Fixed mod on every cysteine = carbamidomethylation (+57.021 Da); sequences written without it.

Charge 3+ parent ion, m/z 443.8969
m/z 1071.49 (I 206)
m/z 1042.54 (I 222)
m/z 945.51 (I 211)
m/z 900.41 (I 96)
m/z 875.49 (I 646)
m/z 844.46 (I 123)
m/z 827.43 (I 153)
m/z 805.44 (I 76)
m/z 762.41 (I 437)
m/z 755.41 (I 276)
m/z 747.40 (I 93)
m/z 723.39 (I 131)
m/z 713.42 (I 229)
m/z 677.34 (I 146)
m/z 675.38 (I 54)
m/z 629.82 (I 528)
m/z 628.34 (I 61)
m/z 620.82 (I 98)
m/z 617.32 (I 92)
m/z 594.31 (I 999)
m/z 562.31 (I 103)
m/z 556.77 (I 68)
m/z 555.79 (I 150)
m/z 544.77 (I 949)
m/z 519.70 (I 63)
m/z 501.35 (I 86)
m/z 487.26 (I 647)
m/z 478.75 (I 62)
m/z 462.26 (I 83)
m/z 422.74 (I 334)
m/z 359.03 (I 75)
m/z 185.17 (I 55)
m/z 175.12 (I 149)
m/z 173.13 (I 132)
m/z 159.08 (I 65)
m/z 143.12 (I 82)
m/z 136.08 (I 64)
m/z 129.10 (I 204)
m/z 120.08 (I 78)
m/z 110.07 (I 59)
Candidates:
* AAVDEAREEALR, firm, 99%
Modified residues: none | Monoisotopic mass: 1328.6684 Da | Precursor error: +0.3 ppm | Intensity explained: 51% | Cleavages seen: 7 of 11 | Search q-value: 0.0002 | Protein: Uncharacterized protein (PPAR00522_LOCUS7066, A0A7S0YB93) | Order not shown by the fragments: A6-R7, E8-L11
Annotated peaks:
ion	m/z
y1	175.12
y5	617.32
y7	844.46
y7^2	422.74
y8^2	487.26
y9^2	544.77
y10^2	594.31
y11^2	629.82
y6-H2O	755.41
y7-NH3	827.43

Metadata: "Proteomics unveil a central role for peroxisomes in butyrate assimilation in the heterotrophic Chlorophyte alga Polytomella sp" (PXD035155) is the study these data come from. The sample was sourced from Polytomella sp. SAG 198.80. The study asks which metabolic pathways let the non-photosynthetic green alga Polytomella sp. assimilate butyrate, a volatile fatty acid found in dark fermentation effluents. Cells were grown on acetate or butyrate at 1 gC/L, sampled in exponential phase and compared by label-free quantitative proteomics, with three biological replicates per carbon source. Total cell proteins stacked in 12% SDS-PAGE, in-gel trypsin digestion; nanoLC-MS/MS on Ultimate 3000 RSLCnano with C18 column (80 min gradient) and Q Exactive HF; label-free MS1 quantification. Sample details: strain: SAG 198.80; material: cells; medium: HAP medium with acetate (1 gC/L); time: exponential growth phase. Protein digestion was performed with trypsin. Spectra from Q Exactive HF.